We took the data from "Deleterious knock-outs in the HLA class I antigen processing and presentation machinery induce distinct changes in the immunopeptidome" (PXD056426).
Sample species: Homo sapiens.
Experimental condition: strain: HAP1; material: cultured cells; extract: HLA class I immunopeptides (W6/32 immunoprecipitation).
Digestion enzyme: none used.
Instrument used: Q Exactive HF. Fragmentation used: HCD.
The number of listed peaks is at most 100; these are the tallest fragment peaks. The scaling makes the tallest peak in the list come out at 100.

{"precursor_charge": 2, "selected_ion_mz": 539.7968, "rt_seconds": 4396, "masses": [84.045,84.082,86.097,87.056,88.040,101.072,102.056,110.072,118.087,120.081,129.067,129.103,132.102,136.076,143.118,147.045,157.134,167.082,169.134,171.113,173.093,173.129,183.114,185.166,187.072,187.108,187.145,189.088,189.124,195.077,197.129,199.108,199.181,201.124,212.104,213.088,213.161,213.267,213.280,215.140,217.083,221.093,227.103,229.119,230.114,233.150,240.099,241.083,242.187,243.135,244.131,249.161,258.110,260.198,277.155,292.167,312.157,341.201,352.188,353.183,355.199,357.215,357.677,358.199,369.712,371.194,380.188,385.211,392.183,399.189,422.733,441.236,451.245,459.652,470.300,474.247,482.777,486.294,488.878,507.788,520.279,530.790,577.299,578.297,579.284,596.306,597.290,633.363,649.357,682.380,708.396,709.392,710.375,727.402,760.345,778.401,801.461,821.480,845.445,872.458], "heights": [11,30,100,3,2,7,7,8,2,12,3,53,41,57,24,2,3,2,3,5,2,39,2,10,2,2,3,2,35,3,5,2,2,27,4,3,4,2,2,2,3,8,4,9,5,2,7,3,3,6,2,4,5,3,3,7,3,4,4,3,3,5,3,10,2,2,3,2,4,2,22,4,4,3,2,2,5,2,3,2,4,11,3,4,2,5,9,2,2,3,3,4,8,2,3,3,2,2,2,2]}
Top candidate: QEIKDIYGL (almost certain, 99%)
Formula: C49H79N11O16 | Calculated monoisotopic mass: 1077.5706 Da | Explained intensity: 59% | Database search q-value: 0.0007 | From protein: Lipid droplet-associated hydrolase (LDAH, Q9H6V9) | Location: 104-112
Peak identities:
  84.045 imm E-H2O
  84.082 imm K-NH3
  86.097 imm L/I
  88.040 imm D
  101.072 a1
  102.056 imm E
  132.102 y1
  136.076 imm Y
  171.113 y2-H2O
  189.124 y2
  201.124 internal DI-CO
  215.140 internal EI-CO
  221.093 internal YG
  229.119 internal DI
  230.114 a2
  240.099 b2-H2O
  241.083 b2-NH3
  242.187 internal IK
  243.135 internal EI
  244.131 internal KD
  249.161 internal IY-CO
  258.110 b2
  277.155 internal IY
  352.188 y3
  353.183 b3-H2O
  355.199 b6-H2O 2+
  357.215 internal IKD
  371.194 b3
  392.183 internal DIY
  470.300 internal IKDI
  474.247 b8 2+
  520.279 internal KDIY
  530.790 precursor-H2O 2+
  596.306 b5-H2O
  597.290 b5-NH3
  708.396 y6
  709.392 b6-H2O
  710.375 b6-NH3
  727.402 b6
  821.480 y7
  872.458 b7-H2O